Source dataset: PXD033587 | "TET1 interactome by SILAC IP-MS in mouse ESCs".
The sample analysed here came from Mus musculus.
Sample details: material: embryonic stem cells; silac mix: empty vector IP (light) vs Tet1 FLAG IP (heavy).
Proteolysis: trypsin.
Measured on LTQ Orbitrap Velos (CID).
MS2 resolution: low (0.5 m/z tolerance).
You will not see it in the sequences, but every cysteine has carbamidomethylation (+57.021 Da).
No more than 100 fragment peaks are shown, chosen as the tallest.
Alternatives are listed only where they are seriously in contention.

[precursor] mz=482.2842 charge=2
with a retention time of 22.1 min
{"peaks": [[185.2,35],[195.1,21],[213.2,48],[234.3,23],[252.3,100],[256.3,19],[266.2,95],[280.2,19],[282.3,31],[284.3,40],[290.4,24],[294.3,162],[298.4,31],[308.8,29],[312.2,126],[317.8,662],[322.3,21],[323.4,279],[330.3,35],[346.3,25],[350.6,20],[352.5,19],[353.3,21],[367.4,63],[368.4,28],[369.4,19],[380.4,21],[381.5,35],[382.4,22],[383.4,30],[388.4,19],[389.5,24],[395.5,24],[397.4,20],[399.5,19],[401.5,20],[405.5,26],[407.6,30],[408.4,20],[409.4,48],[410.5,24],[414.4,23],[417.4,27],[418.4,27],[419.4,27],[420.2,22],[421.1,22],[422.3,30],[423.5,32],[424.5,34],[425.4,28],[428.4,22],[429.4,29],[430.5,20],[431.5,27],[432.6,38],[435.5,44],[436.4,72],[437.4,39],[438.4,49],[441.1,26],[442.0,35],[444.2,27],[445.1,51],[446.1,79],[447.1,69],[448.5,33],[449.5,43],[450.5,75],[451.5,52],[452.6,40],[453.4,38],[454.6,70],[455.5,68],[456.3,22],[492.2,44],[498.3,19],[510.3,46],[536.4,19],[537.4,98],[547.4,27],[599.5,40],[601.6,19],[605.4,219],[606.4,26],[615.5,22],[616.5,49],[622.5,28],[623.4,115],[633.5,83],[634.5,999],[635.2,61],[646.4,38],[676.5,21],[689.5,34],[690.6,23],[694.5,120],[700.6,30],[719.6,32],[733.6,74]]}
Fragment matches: y2 +PK(+8) at 252.3; y3 +A at 323.4; y4 +L at 436.4; y5 +T at 537.4; y6 +P at 634.5; y6++ at 317.8; b3 +ETV at 330.3; b2-H2O at 213.2; b3-H2O at 312.2; b5-H2O at 510.3; b6-H2O at 623.4; b7-H2O at 694.5
What it could be:
#1 ETVPTLAPK(+8), very high
Mods: a heavy SILAC label on K9 | Formula: C37[13C]6H74N8[15N]2O14 | Cleavages seen: 5 of 8 | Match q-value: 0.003 | Source protein: PEST proteolytic signal-containing nuclear protein (Pcnp, Q6P8I4) | Residues: 97-105 | Taxon: Mus musculus | Stretches of unproven order: E1-V3, P8-K9